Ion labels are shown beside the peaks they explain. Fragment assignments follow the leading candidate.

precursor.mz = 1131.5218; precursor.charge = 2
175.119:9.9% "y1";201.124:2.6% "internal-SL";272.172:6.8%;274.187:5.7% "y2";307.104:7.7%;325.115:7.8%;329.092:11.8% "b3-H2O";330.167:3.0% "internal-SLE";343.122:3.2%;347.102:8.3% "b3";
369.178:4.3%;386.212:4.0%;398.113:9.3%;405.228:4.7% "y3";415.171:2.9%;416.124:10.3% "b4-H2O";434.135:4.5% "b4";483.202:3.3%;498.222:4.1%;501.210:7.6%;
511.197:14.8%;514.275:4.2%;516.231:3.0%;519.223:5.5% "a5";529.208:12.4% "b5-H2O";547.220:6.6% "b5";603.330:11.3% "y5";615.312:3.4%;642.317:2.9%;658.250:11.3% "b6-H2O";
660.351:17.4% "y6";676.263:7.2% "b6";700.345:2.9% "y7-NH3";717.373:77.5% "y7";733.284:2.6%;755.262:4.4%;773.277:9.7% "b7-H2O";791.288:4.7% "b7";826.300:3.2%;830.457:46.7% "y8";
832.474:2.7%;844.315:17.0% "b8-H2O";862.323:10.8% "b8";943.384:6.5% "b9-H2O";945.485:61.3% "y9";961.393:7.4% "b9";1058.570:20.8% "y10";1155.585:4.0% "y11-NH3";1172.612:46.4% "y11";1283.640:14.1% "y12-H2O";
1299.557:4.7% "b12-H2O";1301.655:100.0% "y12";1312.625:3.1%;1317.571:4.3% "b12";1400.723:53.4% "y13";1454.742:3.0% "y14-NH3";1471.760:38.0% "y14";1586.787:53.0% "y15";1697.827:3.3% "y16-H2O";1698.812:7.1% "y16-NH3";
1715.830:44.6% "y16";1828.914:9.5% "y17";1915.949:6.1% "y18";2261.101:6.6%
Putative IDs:
* EGC[+57.0215]SLEDAVENIDIGGPTMVR: near certain
Molecular formula: C92H152N26O36S2
Calculated monoisotopic mass: 2261.0304 Da
Precursor error: -0.6 ppm
Bond coverage: 17 of 20
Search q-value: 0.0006
Neutral mass: 2261.029 Da

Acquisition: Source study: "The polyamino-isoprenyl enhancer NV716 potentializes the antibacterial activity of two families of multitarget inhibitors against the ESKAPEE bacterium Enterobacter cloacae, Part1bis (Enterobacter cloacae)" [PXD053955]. The origin of the sample is Enterobacter cloacae. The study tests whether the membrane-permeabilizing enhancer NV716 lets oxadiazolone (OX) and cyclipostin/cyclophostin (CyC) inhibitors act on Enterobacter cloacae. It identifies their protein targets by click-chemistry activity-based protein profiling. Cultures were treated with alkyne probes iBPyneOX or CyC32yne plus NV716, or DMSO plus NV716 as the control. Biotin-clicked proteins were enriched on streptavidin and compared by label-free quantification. The sample: strain: ATCC 23355; material: cell lysate; extract: streptavidin enrichment of click-labelled proteins. Protease: trypsin. Mass spectrometer: Q Exactive Plus. Multiply charged fragments may be listed at their singly charged m/z, since the data were charge-deconvoluted.